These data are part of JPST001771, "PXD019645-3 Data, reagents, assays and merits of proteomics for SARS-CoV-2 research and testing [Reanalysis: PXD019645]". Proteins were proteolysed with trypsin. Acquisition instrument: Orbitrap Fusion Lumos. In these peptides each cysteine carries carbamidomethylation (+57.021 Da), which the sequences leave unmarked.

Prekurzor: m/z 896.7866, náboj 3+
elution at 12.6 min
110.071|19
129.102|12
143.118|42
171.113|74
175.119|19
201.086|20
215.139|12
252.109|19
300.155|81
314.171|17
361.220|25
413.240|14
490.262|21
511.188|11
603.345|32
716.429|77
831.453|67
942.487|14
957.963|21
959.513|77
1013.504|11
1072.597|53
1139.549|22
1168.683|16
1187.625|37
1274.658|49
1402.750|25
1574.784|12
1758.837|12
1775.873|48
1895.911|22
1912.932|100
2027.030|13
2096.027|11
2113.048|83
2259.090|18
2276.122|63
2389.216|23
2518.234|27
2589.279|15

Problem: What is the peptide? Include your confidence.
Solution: VAELYSIHNSGDKSDIQDLLESVR, probability 0.99

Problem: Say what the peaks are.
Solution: 110.07 [imm. H], 143.12 [a2], 171.11 [b2], 175.12 [y1], 201.09 [AE internal], 252.11 [HN internal], 300.16 [b3], 314.17 [AEL internal], 361.22 [y3], 413.24 [b4], 490.26 [y4], 603.35 [y5], 716.43 [y6], 831.45 [y7], 942.49 [y8-NH3], 959.51 [y8], 1013.50 [y18(2+)], 1072.60 [y9], 1187.63 [y10], 1274.66 [y11], 1402.75 [y12], 1758.84 [y16-NH3], 1775.87 [y16], 1895.91 [y17-NH3], 1912.93 [y17], 2096.03 [y19-NH3], 2113.05 [y19], 2259.09 [y20-NH3], 2276.12 [y20], 2518.23 [y22], 2589.28 [y23]